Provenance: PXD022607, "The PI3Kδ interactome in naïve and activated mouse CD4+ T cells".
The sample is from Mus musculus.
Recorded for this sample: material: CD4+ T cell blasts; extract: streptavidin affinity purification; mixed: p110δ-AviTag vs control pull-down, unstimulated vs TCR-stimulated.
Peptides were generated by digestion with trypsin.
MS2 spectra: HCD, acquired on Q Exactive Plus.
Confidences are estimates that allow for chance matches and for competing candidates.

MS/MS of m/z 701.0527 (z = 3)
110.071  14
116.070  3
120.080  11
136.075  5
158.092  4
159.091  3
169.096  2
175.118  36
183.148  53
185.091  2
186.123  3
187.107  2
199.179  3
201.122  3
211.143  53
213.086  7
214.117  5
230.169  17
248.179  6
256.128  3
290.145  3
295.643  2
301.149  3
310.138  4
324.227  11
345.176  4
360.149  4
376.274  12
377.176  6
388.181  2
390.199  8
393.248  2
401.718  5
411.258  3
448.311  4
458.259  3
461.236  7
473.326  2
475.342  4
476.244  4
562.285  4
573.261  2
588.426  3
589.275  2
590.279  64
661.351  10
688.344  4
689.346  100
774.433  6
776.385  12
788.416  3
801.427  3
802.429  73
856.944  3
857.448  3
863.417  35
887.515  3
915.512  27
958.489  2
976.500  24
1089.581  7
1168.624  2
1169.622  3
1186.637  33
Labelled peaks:
m/z 175.118: y1 +R
m/z 290.145: y2 +D
m/z 377.176: y3 +S
m/z 476.244: y4 +V
m/z 776.385: y7 +SVN
m/z 863.417: y8 +S
m/z 976.500: y9 +L
m/z 1089.581: y10 +L
m/z 1186.637: y11 +P
m/z 390.199: b1 +(tmt)-C(cam)
m/z 461.236: b2 +A
m/z 590.279: b3 +E
m/z 689.346: b4 +V
m/z 802.429: b5 +I
m/z 915.512: b6 +I
m/z 158.092: y1-NH3
m/z 360.149: y3-NH3
m/z 573.261: y5-NH3
m/z 958.489: y9-H2O
m/z 1168.624: y11-H2O
m/z 562.285: a3
m/z 661.351: a4
m/z 774.433: a5
m/z 887.515: a6
m/z 169.096: internal SV-H2O
m/z 183.148: internal IP-CO
m/z 186.123: internal VN-CO
m/z 187.107: internal SV
m/z 201.122: internal LS
m/z 211.143: internal IP
m/z 214.117: internal VN
m/z 301.149: internal SVN
m/z 324.227: internal IIP
m/z 388.181: internal SSVN
m/z 411.258: internal PLLS
m/z 230.169: tag ion
m/z 1169.622: y11-H2O M+1
Candidates:
1. (tmt)-C(cam)AEVIIPLLSSVNVSDR (0.98)
PTMs: a TMT 6/10/11-plex tag on the N-terminus and carbamidomethylation on C1
Chemical formula: C88[13C]4H158N23[15N]O29S
Theoretical neutral mass: 2100.1452 Da
Backbone bonds with an ion: 14 of 16
Protein match: Serine/threonine-protein phosphatase 6 regulatory ankyrin repeat subunit B (Ankrd44, B2RXR6)
Position in protein: 122-138
Organism: Mus musculus
Precursor neutral mass: 2100.136 Da
Residues whose order the peaks leave open: S11-N13